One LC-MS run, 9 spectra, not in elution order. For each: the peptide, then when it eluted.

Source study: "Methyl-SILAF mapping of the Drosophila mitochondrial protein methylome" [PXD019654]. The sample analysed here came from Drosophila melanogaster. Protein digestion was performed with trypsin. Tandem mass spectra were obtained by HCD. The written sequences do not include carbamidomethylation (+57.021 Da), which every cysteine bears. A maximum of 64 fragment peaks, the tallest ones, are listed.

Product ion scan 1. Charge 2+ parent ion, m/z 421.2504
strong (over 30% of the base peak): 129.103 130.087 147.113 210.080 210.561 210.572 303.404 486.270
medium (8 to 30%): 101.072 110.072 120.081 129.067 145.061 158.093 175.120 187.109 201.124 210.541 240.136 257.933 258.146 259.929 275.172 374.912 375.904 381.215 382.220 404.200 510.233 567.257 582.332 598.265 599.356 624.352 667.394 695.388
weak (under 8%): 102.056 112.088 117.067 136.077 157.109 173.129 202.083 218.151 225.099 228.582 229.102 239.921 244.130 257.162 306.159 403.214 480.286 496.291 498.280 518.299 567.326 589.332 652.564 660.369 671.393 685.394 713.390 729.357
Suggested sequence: RPELAGAK, almost certain
Peak identities: 147.11 [y1]; 218.15 [y2]; 275.17 [y3]; 685.39 [y7]; 496.29 [b4]; 567.33 [b5]; 624.35 [b6]; 695.39 [b7]; 129.10 [y1-H2O]; 130.09 [y1-NH3]; 201.12 [y2-NH3]; 257.16 [y3-H2O]; 258.15 [y3-NH3]; 240.14 [b4-NH3(2+)]; 667.39 [a7]; 102.06 [imm(E)]; 112.09 [imm(R-NH3)]
RT: 40.1 min

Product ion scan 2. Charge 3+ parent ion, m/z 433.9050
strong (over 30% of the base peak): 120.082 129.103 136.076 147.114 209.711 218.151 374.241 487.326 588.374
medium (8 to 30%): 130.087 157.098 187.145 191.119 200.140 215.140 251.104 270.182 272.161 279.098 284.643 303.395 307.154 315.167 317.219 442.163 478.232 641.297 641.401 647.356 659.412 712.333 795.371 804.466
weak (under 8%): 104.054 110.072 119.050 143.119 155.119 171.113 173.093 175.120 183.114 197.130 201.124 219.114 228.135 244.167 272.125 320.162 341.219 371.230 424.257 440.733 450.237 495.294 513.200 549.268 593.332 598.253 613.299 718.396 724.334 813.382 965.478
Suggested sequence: AKDYYATLGVAK, almost certain
Peak identities: 147.11 [y1]; 218.15 [y2]; 317.22 [y3]; 374.24 [y4]; 487.33 [y5]; 244.17 [y5(2+)]; 588.37 [y6]; 659.41 [y7]; 200.14 [b2]; 315.17 [b3]; 478.23 [b4]; 641.30 [b5]; 712.33 [b6]; 813.38 [b7]; 129.10 [y1-H2O]; 130.09 [y1-NH3]; 201.12 [y2-NH3]; 641.40 [y7-H2O]; 804.47 [y8-H2O]; 183.11 [b2-NH3]; 795.37 [b7-H2O]; 965.48 [b9-H2O]; 450.24 [a4]; 613.30 [a5]; 143.12 [internal LG-CO]; 157.10 [internal GV]; 171.11 [internal LG]; 173.09 [internal AT]; 187.15 [internal TL-CO]; 197.13 [internal TL-H2O]; 215.14 [internal TL]; 228.14 [internal GVA]; 251.10 [internal DY-CO]; 270.18 [internal LGV]; 272.16 [internal TLG]; 279.10 [internal DY]; 341.22 [internal LGVA]; 371.23 [internal TLGV]; 442.16 [internal DYY]; 513.20 [internal DYYA]; 136.08 [imm(Y)]
RT: 77.2 min

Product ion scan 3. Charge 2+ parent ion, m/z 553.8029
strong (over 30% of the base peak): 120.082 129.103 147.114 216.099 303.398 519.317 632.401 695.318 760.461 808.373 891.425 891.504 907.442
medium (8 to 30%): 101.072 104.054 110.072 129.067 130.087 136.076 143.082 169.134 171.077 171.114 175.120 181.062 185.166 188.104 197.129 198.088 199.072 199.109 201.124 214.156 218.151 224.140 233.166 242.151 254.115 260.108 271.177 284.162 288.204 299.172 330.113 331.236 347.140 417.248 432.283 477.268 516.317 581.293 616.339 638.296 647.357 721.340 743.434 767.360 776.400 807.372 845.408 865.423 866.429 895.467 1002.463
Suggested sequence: TNMQLSTIAK, almost certain
Peak identities: 147.11 [y1]; 218.15 [y2]; 331.24 [y3]; 432.28 [y4]; 519.32 [y5]; 632.40 [y6]; 760.46 [y7]; 891.50 [y8]; 216.10 [b2]; 347.14 [b3]; 129.10 [y1-H2O]; 130.09 [y1-NH3]; 201.12 [y2-NH3]; 743.43 [y7-NH3]; 198.09 [b2-H2O]; 199.07 [b2-NH3]; 330.11 [b3-NH3]; 188.10 [a2]; 101.07 [imm(Q)]; 104.05 [imm(M)]
RT: 76.9 min

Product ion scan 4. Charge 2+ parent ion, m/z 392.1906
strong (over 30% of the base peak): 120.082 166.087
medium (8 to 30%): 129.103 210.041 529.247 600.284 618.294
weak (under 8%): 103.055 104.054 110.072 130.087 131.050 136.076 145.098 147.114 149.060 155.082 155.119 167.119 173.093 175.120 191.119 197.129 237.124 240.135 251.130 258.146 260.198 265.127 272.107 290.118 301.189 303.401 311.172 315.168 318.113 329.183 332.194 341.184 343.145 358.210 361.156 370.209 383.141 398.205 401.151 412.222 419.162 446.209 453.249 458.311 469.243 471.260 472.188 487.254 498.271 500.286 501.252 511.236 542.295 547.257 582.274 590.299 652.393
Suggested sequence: KEGMTAF, highly likely
Peak identities: 166.09 [y1]; 237.12 [y2]; 258.15 [b2]; 315.17 [b3]; 446.21 [b4]; 547.26 [b5]; 618.29 [b6]; 240.14 [b2-H2O]; 529.25 [b5-H2O]; 265.13 [b5-H2O(2+)]; 600.28 [b6-H2O]; 590.30 [a6]; 145.10 [internal TA-CO]; 155.08 [internal TA-H2O]; 173.09 [internal TA]; 272.11 [internal GMT-H2O]; 290.12 [internal GMT]; 318.11 [internal EGM]; 361.16 [internal GMTA]; 419.16 [internal EGMT]; 104.05 [imm(M)]; 120.08 [imm(F)]
RT: 70.4 min

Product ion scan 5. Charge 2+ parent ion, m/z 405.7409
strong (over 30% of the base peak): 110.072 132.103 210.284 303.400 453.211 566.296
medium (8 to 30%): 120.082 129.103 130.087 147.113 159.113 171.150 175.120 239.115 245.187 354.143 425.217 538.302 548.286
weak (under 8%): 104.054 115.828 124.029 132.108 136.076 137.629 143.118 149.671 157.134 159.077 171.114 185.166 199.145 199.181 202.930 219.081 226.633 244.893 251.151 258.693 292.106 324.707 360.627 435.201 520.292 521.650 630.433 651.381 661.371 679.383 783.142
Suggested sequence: HTDVLIL, almost certain
Peak identities: 132.10 [y1]; 245.19 [y2]; 239.12 [b2]; 354.14 [b3]; 453.21 [b4]; 566.30 [b5]; 679.38 [b6]; 435.20 [b4-H2O]; 548.29 [b5-H2O]; 661.37 [b6-H2O]; 425.22 [a4]; 538.30 [a5]; 651.38 [a6]; 110.07 [imm(H)]
RT: 104.1 min

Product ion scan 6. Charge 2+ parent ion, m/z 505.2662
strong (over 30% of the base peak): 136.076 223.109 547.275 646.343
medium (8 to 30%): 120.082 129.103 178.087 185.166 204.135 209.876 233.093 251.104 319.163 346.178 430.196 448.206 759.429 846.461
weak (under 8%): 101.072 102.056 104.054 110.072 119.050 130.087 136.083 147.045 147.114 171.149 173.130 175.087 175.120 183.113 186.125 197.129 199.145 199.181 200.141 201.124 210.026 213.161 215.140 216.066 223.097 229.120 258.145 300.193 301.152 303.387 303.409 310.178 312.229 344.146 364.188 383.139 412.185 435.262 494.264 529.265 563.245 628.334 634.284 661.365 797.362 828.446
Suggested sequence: YSLVVEN(+0.98)GK, almost certain
Peak identities: 147.11 [y1]; 204.14 [y2]; 319.16 [y3]; 448.21 [y4]; 547.28 [y5]; 646.34 [y6]; 759.43 [y7]; 846.46 [y8]; 251.10 [b2]; 364.19 [b3]; 129.10 [y1-H2O]; 130.09 [y1-NH3]; 186.13 [y2-H2O]; 301.15 [y3-H2O]; 430.20 [y4-H2O]; 529.27 [y5-H2O]; 628.33 [y6-H2O]; 828.45 [y8-H2O]; 233.09 [b2-H2O]; 346.18 [b3-H2O]; 223.11 [a2]; 171.15 [internal VV-CO]; 173.13 [internal SL-CO]; 183.11 [internal SL-H2O]; 185.17 [internal LV-CO]; 199.15 [internal VV]; 201.12 [internal SL]; 213.16 [internal LV]; 229.12 [internal VE]; 300.19 [internal SLV]; 312.23 [internal LVV]; 344.15 [internal VEN(+0.98)]; 102.06 [imm(E)]; 136.08 [imm(Y)]
RT: 75.4 min

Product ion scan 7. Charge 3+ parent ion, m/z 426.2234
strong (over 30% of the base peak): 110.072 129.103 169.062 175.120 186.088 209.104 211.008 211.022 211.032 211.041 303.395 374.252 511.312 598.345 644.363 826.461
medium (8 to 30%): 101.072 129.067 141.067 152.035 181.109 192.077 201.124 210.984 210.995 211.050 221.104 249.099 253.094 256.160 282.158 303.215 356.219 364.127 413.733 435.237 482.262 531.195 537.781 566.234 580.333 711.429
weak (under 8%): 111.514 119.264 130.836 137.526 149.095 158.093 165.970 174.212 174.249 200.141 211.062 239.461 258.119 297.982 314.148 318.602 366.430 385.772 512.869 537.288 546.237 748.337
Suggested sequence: GQQHDISHAKR, almost certain
Peak identities: 175.12 [y1]; 303.22 [y2]; 374.25 [y3]; 511.31 [y4]; 256.16 [y4(2+)]; 598.35 [y5]; 711.43 [y6]; 356.22 [y6(2+)]; 826.46 [y7]; 413.73 [y7(2+)]; 482.26 [y8(2+)]; 186.09 [b2]; 314.15 [b3]; 566.23 [b5]; 580.33 [y5-H2O]; 537.29 [y9-H2O(2+)]; 537.78 [y9-NH3(2+)]; 169.06 [b2-NH3]; 748.34 [b7-H2O]; 158.09 [a2]; 181.11 [internal HA-CO]; 200.14 [internal AK]; 201.12 [internal IS]; 209.10 [internal HA]; 253.09 [internal HD]; 101.07 [imm(Q)]; 110.07 [imm(H)]
RT: 38.0 min

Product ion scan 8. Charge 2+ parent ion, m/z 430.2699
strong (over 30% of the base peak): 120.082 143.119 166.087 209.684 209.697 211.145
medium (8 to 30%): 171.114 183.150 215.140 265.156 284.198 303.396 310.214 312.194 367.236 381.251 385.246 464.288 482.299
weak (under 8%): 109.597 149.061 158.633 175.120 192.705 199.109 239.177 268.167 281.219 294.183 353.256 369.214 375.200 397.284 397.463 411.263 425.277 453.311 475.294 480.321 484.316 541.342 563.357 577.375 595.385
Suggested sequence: GLITPIVF, almost certain
Peak identities: 166.09 [y1]; 265.16 [y2]; 475.29 [y4]; 171.11 [b2]; 284.20 [b3]; 385.25 [b4]; 482.30 [b5]; 595.39 [b6]; 367.24 [b4-H2O]; 464.29 [b5-H2O]; 577.38 [b6-H2O]; 143.12 [a2]; 183.15 [internal PI-CO]; 199.11 [internal TP]; 211.15 [internal PI]; 215.14 [internal IT]; 294.18 [internal ITP-H2O]; 310.21 [internal PIV]; 312.19 [internal ITP]; 411.26 [internal TPIV]; 425.28 [internal LITP]; 120.08 [imm(F)]
RT: 139.0 min

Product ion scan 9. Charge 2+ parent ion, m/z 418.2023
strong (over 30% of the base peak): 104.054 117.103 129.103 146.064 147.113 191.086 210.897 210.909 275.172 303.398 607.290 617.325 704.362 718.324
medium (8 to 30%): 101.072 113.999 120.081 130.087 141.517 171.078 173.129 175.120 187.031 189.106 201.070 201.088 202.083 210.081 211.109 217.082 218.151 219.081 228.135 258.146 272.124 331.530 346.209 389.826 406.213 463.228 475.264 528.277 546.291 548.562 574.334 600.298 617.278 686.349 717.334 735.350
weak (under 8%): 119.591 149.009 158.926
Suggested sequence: MSAEAAQK, almost certain
Peak identities: 147.11 [y1]; 275.17 [y2]; 346.21 [y3]; 546.29 [y5]; 617.33 [y6]; 704.36 [y7]; 219.08 [b2]; 129.10 [y1-H2O]; 130.09 [y1-NH3]; 258.15 [y2-NH3]; 528.28 [y5-H2O]; 600.30 [y6-NH3]; 686.35 [y7-H2O]; 201.07 [b2-H2O]; 191.09 [a2]; 272.12 [internal AEA]; 101.07 [imm(Q)]; 104.05 [imm(M)]
RT: 34.9 min